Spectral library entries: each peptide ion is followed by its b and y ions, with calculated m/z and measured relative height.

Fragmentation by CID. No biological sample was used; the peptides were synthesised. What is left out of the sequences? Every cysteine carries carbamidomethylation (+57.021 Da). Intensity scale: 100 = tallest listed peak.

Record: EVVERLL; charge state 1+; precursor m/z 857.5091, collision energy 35
328.187	4	b3
401.287	51	y3
457.229	7	b4
530.330	6	y4
613.330	100	b5
629.398	6	y5
726.414	52	b6
728.466	83	y6

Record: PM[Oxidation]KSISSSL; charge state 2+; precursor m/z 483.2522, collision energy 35
219.134	100	y2
245.095	53	b2
306.166	18	y3
330.673	12	b6++
361.208	12	y7++
373.190	59	b3
374.189	29	b7++
393.198	41	y4
417.705	88	b8++
460.222	76	b4
506.282	6	y5
573.307	65	b5
593.314	12	y6
660.339	71	b6
721.409	100	y7
747.371	71	b7
834.403	24	b8
868.444	41	y8

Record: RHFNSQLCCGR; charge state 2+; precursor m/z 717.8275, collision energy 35
232.140	5	y2
321.659	10	b5++
385.688	5	b6++
392.171	19	y3
441.236	10	b3
442.230	14	b7++
552.202	10	y4
555.279	19	b4
571.247	14	y9++
602.261	14	b9++
630.772	10	b10++
639.777	38	y10++
642.311	10	b5
665.286	14	y5
770.369	24	b6
793.344	10	y6
880.376	29	y7
883.453	52	b7
994.419	48	y8
1043.484	33	b8
1141.488	76	y9
1203.515	10	b9
1260.536	29	b10
1278.547	100	y10

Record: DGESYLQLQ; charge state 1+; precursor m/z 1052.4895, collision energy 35
388.219	4	y3
501.303	5	y4
552.194	2	b5
664.366	3	y5
665.278	12	b6
751.398	4	y6
793.336	32	b7
906.420	100	b8
937.463	1	y8

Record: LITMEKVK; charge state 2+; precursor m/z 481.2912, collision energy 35
227.175	16	b2
246.181	1	y2
328.223	4	b3
368.207	15	y6++
374.276	4	y3
424.749	8	y7++
459.264	1	b4
503.319	5	y4
588.306	2	b5
634.359	10	y5
716.401	1	b6
735.407	100	y6
815.470	5	b7
848.491	3	y7

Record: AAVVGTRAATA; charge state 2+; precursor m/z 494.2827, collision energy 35
191.103	20	y2
242.150	20	b3
262.140	3	y3
333.177	3	y4
341.218	24	b4
363.716	2	b8++
373.711	5	y8++
398.240	8	b5
399.235	8	b9++
423.246	23	y9++
449.759	100	b10++
458.764	14	y10++
489.278	2	y5
590.326	12	y6
647.347	60	y7
655.389	14	b7
726.426	11	b8
746.416	28	y8
797.463	61	b9
845.484	5	y9
898.510	1	b10